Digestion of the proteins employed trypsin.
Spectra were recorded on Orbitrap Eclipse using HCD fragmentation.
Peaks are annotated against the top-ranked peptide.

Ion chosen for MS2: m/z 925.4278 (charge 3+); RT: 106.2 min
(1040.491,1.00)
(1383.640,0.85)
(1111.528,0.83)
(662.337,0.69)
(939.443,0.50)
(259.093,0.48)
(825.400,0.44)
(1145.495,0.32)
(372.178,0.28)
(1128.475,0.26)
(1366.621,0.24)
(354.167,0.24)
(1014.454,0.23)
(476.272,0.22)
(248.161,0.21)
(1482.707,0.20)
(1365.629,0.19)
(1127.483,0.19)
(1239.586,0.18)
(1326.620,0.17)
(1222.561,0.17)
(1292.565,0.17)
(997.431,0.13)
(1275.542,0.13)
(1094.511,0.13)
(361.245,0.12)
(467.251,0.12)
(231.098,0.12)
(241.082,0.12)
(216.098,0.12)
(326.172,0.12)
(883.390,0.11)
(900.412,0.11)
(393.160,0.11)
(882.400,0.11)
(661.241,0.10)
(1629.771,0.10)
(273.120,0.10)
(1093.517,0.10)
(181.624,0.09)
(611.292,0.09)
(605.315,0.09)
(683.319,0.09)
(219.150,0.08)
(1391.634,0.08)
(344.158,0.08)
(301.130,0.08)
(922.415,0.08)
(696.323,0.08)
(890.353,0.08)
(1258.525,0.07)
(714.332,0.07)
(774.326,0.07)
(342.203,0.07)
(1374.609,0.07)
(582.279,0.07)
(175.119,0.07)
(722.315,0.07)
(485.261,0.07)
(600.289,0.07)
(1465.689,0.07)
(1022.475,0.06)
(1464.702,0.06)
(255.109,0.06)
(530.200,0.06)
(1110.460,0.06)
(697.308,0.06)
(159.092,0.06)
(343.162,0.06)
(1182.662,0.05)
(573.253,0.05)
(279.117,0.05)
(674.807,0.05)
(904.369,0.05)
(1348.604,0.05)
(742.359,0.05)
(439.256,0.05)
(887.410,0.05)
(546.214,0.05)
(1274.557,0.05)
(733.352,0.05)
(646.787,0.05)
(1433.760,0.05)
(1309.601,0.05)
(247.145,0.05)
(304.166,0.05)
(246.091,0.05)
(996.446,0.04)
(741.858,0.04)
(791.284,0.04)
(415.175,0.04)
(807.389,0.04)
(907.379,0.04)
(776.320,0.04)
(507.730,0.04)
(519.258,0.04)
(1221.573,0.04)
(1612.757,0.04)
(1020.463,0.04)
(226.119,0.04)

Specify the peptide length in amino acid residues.
Residues: 24.

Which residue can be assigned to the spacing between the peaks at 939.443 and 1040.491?
A gap of 101.048 fits threonine (T), residue mass 101.048.

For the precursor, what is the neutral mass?
Applying (m/z − 1.00728) × 3 yields 2773.262 Da.

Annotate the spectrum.
y2 +TK at 248.16 | y3 +L at 361.25 | y4 +D at 476.27 | y5 +E at 605.32 | y6 +G at 662.34 | y7 +Y at 825.40 | y8 +N at 939.44 | y9 +T at 1040.49 | y10 +A at 1111.53 | y11 +Q at 1239.59 | y12 +S at 1326.62 | y13 +G at 1383.64 | y14 +V at 1482.71 | y14^2 at 741.86 | y15 +F at 1629.77 | b2 +EE at 259.09 | b3 +I at 372.18 | b4 +L at 485.26 | b5 +D at 600.29 | b6 +N at 714.33 | b7 +W at 900.41 | b8 +N at 1014.45 | b9 +M at 1145.50 | b10 +F at 1292.57 | b11 +V at 1391.63 | y7-H2O at 807.39 | y8-NH3 at 922.42 | y9-H2O at 1022.48 | y10-H2O at 1093.52 | y10-NH3 at 1094.51 | y11-H2O at 1221.57 | y11-NH3 at 1222.56 | y11-H2O^2 at 611.29 | y12-NH3 at 1309.60 | y13-H2O at 1365.63 | y13-NH3 at 1366.62 | y13-H2O^2 at 683.32 | y14-H2O at 1464.70 | y14-NH3 at 1465.69 | y14-NH3^2 at 733.35 | y15-NH3 at 1612.76 | b2-H2O at 241.08 | b3-H2O at 354.17 | b4-H2O at 467.25 | b5-H2O at 582.28 | b6-H2O at 696.32 | b6-NH3 at 697.31 | b7-H2O at 882.40 | b7-NH3 at 883.39 | b8-H2O at 996.45 | b8-NH3 at 997.43 | b9-H2O at 1127.48 | b9-NH3 at 1128.48 | b10-H2O at 1274.56 | b10-NH3 at 1275.54 | b11-NH3 at 1374.61 | a2 at 231.10 | int. SQ at 216.10 | int. FV-CO at 219.15 | int. NM at 246.09 | int. FV at 247.15 | int. GSQ-H2O at 255.11 | int. GSQ at 273.12 | int. MF at 279.12 | int. NW at 301.13 | int. FVG at 304.17 | int. ILD at 342.20 | int. LDN at 343.16 | int. GSQA at 344.16 | int. NMF at 393.16 | int. NWN at 415.18 | int. DNWN at 530.20 | int. NWNM at 546.21 | imm W at 159.09 | y14^2 M+1 at 742.36

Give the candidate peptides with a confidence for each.
EEILDNWNMFVGSQATNYGEDLTK, very high

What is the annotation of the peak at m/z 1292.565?
Identity of m/z 1292.565: b10 - the first 10 residues (EEILDNWNMF), charge 1+.

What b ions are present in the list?
b2, b3, b4, b5, b6, b7, b8, b9, b10 and b11.